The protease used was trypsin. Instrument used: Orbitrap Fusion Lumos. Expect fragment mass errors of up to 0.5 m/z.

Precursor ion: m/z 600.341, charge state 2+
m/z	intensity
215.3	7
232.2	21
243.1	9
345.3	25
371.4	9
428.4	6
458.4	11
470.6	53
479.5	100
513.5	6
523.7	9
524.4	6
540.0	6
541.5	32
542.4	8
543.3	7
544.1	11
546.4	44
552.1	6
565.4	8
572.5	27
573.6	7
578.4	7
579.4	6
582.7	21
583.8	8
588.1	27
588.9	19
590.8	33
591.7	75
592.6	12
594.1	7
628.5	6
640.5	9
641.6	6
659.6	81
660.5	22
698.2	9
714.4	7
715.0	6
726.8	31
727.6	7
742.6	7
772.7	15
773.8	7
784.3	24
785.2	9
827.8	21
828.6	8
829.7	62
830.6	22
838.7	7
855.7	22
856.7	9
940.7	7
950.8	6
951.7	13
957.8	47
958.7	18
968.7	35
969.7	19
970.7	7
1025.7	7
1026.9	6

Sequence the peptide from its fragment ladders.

For precursor m/z 600.341 and charge 2+: neutral mass 1198.667 Da.

We read the y series from the C-terminus, starting from water plus a proton (19.018):
y2 232.2: +213.2 = a gap consistent with G + R, or N + V
y3 345.3: +113.1 = L/I
y4 458.4: +113.1 = L/I
y5 572.5: +114.1 = N
y6 659.6: +87.1 = S
y7 772.7: +113.1 = L/I
y8 829.7: +57.0 = G
y9 957.8: +128.1 = K/Q
The gap from the last y ion to the whole peptide (MH+) is 241.9, which corresponds to a gap consistent with E + L/I, or K/Q + N

b series (read from the N-terminus; start 1.007, a proton):
b 371.4: +370.4 = residues left unassigned
b 428.4: +57.0 = G
b 541.5: +113.1 = L/I
b 628.5: +87.0 = S
b 742.6: +114.1 = N
b 855.7: +113.1 = L/I
b 968.7: +113.0 = L/I
b 1025.7: +57.0 = G
From: last b ion; to: whole peptide (MH+ - H2O); difference: 156.0 = R

That gives [241.9 Da](K/Q)GLSNLLGR; these steps do not settle the rest. Leu and Ile weigh the same, so both are written L.

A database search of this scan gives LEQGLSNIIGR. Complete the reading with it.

241.9: LE, 242.127 by calculation
Whole peptide: calculated 1198.667 Da, measured 1198.667.

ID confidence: 99%
Identified fragments: {"232.2": "y2", "345.3": "y3", "458.4": "y4", "572.5": "y5", "659.6": "y6", "772.7": "y7", "829.7": "y8", "957.8": "y9", "479.5": "y9 2+", "544.1": "y10 2+", "371.4": "b3", "428.4": "b4", "541.5": "b5", "628.5": "b6", "742.6": "b7", "855.7": "b8", "968.7": "b9", "1025.7": "b10", "524.4": "b5-NH3", "838.7": "b8-NH3", "950.8": "b9-H2O", "951.7": "b9-NH3", "513.5": "a5", "591.7": "precursor-H2O 2+", "542.4": "b5 13C", "573.6": "y5 13C", "660.5": "y6 13C", "773.8": "y7 13C", "830.6": "y8 13C", "856.7": "b8 13C", "958.7": "y9 13C", "969.7": "b9 13C"}